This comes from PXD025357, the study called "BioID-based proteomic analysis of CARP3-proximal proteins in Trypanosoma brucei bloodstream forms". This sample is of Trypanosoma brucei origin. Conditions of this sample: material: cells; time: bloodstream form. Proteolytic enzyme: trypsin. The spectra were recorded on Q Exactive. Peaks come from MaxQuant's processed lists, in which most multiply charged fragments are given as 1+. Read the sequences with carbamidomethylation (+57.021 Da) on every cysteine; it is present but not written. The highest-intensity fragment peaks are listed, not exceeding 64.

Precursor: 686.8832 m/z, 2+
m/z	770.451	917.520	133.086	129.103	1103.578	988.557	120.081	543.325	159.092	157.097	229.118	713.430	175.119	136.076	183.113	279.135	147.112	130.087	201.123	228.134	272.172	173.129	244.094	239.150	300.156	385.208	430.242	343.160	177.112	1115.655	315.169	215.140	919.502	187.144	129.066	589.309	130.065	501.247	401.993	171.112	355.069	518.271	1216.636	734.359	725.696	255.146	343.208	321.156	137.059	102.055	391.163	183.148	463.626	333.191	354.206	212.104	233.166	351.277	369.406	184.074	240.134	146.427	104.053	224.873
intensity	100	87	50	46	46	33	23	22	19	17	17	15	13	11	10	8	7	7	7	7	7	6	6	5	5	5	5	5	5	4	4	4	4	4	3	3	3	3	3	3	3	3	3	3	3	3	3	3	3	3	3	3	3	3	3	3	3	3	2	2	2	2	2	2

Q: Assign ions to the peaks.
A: 175.119 -> y1 +R | 272.172 -> y2 +P | 343.208 -> y3 +A | 430.242 -> y4 +S | 543.325 -> y5 +L | 713.430 -> y7 +GI | 770.451 -> y8 +G | 917.520 -> y9 +F | 988.557 -> y10 +A | 1103.578 -> y11 +D | 157.097 -> b2 +GV | 385.208 -> b4 +LD | 255.146 -> y2-NH3 | 129.103 -> a2 | 171.112 -> internal GI | 173.129 -> internal LS-CO | 183.113 -> internal LS-H2O | 201.123 -> internal LS | 228.134 -> internal GGI | 229.118 -> internal LD | 300.156 -> internal LDA | 391.163 -> internal DAFG | 120.081 -> immonium F

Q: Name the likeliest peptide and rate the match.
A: {"GVLDAFGGILSAPR": 0.99}

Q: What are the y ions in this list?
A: y1, y2, y3, y4, y5, y7, y8, y9, y10 and y11.

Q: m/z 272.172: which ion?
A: m/z 272.172 is due to y2, that is, the last 2 residues (PR), charge 1+.

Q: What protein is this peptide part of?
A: AAA+ ATPase domain-containing protein (Tb06.5F5.590, Q583P1), residues 413 to 426.